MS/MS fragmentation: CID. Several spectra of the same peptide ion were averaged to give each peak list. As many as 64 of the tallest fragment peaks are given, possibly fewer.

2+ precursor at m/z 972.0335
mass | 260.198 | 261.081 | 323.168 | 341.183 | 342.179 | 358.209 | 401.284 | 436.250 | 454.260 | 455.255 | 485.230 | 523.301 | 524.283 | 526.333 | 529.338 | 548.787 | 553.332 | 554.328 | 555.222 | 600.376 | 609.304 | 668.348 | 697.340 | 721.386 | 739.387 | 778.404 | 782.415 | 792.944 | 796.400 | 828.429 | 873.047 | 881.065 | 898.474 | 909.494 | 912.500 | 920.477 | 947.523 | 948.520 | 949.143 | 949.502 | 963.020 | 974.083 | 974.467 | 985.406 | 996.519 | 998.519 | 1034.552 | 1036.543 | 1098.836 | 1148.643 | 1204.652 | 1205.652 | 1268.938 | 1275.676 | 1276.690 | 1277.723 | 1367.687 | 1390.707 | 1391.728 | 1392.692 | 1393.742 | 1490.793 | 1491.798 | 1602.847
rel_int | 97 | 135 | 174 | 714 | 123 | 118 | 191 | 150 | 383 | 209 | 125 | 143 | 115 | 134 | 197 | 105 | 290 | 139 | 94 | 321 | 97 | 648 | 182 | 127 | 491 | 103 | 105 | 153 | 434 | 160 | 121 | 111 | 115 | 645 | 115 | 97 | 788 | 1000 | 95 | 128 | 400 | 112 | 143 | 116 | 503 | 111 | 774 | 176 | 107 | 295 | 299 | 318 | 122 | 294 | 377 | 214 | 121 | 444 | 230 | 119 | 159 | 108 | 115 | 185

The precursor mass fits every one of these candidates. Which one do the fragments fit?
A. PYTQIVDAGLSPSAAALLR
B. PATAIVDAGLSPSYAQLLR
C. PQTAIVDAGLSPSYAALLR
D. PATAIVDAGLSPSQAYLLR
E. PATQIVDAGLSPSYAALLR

B
Matched b and y ions stand at 1 for A, 17 for B, 2 for C, 15 for D and 2 for E.

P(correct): 99%
Peak identities:
| m/z | ion |
|---|---|
| 401.284 | y3 |
| 529.338 | y4 |
| 600.376 | y5 |
| 947.523 | y8 |
| 1034.552 | y9 |
| 1204.652 | y11 |
| 1275.676 | y12 |
| 1390.707 | y13 |
| 1602.847 | y15 |
| 341.183 | b4 |
| 454.260 | b5 |
| 553.332 | b6 |
| 668.348 | b7 |
| 739.387 | b8 |
| 796.400 | b9 |
| 909.494 | b10 |
| 996.519 | b11 |
| 792.944 | y15-18(2+) |
| 828.429 | y16-18(2+) |
| 323.168 | b4-18 |
| 436.250 | b5-18 |
| 721.386 | b8-18 |
| 778.404 | b9-18 |
| 963.020 | prec-18(2+) |
| 455.255 | b5 13C |
| 554.328 | b6 13C |
| 1205.652 | y11 13C |
| 1276.690 | y12 13C |
| 1391.728 | y13 13C |